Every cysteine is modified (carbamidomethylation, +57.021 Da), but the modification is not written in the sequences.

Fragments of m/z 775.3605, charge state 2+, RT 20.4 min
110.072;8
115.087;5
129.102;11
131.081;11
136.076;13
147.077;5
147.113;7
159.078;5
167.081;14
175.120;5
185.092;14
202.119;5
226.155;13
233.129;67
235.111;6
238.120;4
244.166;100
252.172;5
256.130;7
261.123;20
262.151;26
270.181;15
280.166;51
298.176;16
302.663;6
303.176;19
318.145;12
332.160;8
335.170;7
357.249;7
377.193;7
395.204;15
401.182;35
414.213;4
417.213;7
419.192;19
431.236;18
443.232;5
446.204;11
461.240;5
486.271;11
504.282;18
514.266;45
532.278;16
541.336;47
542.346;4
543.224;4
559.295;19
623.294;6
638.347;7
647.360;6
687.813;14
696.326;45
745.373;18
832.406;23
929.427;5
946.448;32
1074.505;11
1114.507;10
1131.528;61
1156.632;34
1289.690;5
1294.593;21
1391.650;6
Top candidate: SAPYGQNSWQQRQ
Confidence: 0.99
Elemental formula: C66H96N22O22
Monoisotopic mass: 1548.7070 Da
Explained intensity: 40%
Fragment annotation: 147.077 -> y1+ | 303.176 -> y2+ | 431.236 -> y3+ | 559.295 -> y4+ | 745.373 -> y5+ | 832.406 -> y6+ | 946.448 -> y7+ | 1074.505 -> y8+ | 1131.528 -> y9+ | 1294.593 -> y10+ | 1391.650 -> y11+ | 696.326 -> y11++ | 159.078 -> b2+ | 256.130 -> b3+ | 419.192 -> b4+ | 414.213 -> y3-NH3+ | 929.427 -> y7-NH3+ | 1114.507 -> y9-NH3+ | 687.813 -> y11-NH3++ | 238.120 -> b3-H2O+ | 401.182 -> b4-H2O+ | 131.081 -> a2+ | 318.145 -> int PYG | 332.160 -> int APY | 446.204 -> int PYGQ | 136.076 -> immonium Y

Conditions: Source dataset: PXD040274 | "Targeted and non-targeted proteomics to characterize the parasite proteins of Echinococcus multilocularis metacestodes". Sample from Echinococcus multilocularis. Sample conditions: material: metacestode vesicle tissue; method: nanoLC C18, Q Exactive, data-dependent label-free. The proteins were cleaved with trypsin. Precursor fragmentation: HCD.